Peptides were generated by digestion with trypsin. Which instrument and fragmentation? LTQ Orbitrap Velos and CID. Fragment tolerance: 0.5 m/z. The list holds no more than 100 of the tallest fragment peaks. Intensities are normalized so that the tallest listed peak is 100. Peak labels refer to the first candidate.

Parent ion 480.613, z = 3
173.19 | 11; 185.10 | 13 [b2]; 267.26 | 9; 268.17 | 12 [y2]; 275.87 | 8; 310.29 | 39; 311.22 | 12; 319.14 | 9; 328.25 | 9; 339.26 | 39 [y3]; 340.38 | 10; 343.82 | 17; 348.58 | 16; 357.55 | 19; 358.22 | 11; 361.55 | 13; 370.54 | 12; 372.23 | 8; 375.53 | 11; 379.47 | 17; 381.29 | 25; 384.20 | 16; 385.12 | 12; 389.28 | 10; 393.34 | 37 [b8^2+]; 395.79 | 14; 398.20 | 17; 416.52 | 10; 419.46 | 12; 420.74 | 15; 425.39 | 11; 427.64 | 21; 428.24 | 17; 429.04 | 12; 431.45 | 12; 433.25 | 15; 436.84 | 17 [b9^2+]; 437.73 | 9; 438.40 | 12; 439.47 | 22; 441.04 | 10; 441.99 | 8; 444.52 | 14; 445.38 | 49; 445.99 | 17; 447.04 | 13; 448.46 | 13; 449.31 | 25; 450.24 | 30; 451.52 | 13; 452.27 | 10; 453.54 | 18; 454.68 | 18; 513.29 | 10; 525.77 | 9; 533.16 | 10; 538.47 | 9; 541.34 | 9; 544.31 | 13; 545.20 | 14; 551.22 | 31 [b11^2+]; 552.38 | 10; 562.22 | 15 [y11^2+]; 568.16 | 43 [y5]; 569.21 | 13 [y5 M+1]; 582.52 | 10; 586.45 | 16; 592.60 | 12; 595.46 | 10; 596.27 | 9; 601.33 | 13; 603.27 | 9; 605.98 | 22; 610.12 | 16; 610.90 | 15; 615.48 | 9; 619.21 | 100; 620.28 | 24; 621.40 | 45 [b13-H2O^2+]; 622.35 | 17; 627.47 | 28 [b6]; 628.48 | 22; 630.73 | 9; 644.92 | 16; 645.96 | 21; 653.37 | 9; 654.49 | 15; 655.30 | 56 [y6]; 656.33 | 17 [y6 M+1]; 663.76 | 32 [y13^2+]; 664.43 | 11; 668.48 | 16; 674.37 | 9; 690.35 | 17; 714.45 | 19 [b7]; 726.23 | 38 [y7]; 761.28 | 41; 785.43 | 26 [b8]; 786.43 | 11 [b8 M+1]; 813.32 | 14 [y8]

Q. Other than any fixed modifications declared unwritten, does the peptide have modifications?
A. Yes. What should be reported: a SILAC label on K3 and a heavy SILAC label on R14.

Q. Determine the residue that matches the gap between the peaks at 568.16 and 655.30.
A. A gap of 87.14 fits serine (S), residue mass 87.03.

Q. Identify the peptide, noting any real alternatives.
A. IAK(+4.03)PNVSASTQASR(+6.02)
Match confidence: 99%

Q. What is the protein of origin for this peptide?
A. Serine-protein kinase ATM (ATM, Q13315), residues 77 to 90.

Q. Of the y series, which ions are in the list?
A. y2, y3, y5, y6, y7, y8, y11 and y13.